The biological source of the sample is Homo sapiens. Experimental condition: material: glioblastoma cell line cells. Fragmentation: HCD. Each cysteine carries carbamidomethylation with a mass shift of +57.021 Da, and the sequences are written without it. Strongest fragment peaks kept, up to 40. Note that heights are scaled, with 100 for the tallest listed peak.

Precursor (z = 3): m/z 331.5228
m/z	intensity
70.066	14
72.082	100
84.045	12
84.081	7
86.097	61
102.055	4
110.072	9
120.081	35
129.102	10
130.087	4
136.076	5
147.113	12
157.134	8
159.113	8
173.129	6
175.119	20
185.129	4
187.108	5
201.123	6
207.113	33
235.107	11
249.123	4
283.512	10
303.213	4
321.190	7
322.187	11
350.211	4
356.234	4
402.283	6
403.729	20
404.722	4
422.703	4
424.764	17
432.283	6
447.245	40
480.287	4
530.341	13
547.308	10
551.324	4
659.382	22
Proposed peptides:
1. VSFEQVKR | 99%
Modifications: none | Chemical formula: C44H73N13O13 | Theoretical neutral mass: 991.5451 Da | Precursor error: +1.5 ppm | Backbone bonds with an ion: 7 of 7 | From protein: Mitogen-activated protein kinase kinase kinase 4 (MAP3K4, Q9Y6R4) | Residues: 349-356 | Species: Homo sapiens | Neutral mass: 991.547 Da | Order not fixed by the main ion series: none
Assignments:
mz,ion
72.082,imm. V
84.045,imm. E-H2O
84.081,imm. K-NH3
102.055,imm. E
120.081,imm. F
159.113,a_2
175.119,y_1
187.108,b_2
207.113,int(SF-CO)
235.107,int(SF)
303.213,y_2
321.190,y_5-H2O++
402.283,y_3
403.729,y_6++
447.245,y_7++
530.341,y_4
659.382,y_5